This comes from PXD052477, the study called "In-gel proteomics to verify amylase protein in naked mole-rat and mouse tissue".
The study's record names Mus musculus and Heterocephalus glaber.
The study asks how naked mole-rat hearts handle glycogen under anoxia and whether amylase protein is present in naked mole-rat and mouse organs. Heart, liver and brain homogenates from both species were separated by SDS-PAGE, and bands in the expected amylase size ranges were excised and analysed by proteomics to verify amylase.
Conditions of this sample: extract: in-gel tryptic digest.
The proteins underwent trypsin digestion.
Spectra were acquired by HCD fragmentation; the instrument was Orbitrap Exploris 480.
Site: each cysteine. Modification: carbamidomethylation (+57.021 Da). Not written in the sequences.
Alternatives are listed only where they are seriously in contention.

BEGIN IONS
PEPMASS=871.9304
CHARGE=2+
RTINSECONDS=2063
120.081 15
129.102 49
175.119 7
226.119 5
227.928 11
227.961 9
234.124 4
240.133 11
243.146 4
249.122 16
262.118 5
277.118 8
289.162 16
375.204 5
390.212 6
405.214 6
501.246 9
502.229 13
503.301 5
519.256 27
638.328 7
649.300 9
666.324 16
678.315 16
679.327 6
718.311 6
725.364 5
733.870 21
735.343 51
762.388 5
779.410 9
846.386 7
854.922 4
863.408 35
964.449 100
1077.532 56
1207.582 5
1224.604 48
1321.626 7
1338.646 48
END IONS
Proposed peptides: {"FEKNFITQGPYENR": "secure, 99%"}
Chemical formula: C79H115N21O24
Theoretical neutral mass: 1741.8424 Da
Precursor mass error: +2.2 ppm
Matched intensity: 85%
Backbone bonds with an ion: 10 of 13
Precursor neutral mass: 1741.846 Da
Order not fixed by the main ion series: F1-E2, P10-E12
Fragment matches: y1 (175.119), y2 (289.162), y5 (678.315), y6 (735.343), y7 (863.408), y8 (964.449), y9 (1077.532), y10 (1224.604), y11 (1338.646), y12²⁺ (733.870), b2 (277.118), b3 (405.214), b4 (519.256), b5 (666.324), b6 (779.410), y6-NH3 (718.311), y10-NH3 (1207.582), y11-NH3 (1321.626), y12-NH3²⁺ (725.364), b4-H2O (501.246), b4-NH3 (502.229), b5-NH3 (649.300), b6-NH3 (762.388), a2 (249.122), a5 (638.328), NF-CO internal (234.124), KN internal (243.146), NF internal (262.118), NFI internal (375.204), KNF internal (390.212), KNFI internal (503.301), F immonium (120.081)